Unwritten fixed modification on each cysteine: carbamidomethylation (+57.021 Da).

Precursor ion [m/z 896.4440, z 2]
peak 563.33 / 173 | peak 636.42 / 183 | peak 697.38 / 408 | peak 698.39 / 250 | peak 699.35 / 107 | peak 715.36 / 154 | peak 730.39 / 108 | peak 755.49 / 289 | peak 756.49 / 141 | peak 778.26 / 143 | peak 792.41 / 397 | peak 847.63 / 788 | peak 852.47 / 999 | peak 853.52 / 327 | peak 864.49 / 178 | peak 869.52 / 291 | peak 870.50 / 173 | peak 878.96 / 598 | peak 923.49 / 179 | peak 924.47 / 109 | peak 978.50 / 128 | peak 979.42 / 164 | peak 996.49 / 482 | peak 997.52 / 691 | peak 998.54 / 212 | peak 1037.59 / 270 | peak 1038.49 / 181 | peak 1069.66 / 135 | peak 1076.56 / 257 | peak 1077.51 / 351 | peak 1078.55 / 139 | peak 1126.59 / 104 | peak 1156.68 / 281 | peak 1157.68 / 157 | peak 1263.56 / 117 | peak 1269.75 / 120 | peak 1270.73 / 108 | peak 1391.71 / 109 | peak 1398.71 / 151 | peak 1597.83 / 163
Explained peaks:
b7: 636.42
y6: 755.49
y6 isotope: 756.49
y7-NH3: 852.47
y7-NH3 isotope: 853.52
y7: 869.52
y7 isotope: 870.50
b10: 923.49
b10 isotope: 924.47
b11: 1037.59
b11 isotope: 1038.49
y9: 1069.66
y10: 1156.68
y10 isotope: 1157.68
b13: 1263.56
y11: 1269.75
y11 isotope: 1270.73
b14: 1391.71
y12: 1398.71
y15: 1597.83
Peptide candidates:
1. HGAGAEISTVNPEQYSK(+4.03), 99%
Modifications: a SILAC label on K17; Chemical formula: C76H114[2H]4N22O28; Calculated mass: 1790.8737 Da; Bond coverage: 9 of 16; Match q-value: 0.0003; Stretches of unproven order: H1-G2, A3-A5, T9-V10, P12-E13, Y15-K17

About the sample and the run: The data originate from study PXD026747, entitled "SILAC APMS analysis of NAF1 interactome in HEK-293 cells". Source organism: Homo sapiens. The sample: strain: Flp-In T-REx 293; material: cells; time: 3 h induction. Digestion: trypsin. Acquisition instrument: LTQ Orbitrap Elite. Fragment masses are of low resolution, good to about 0.5 m/z.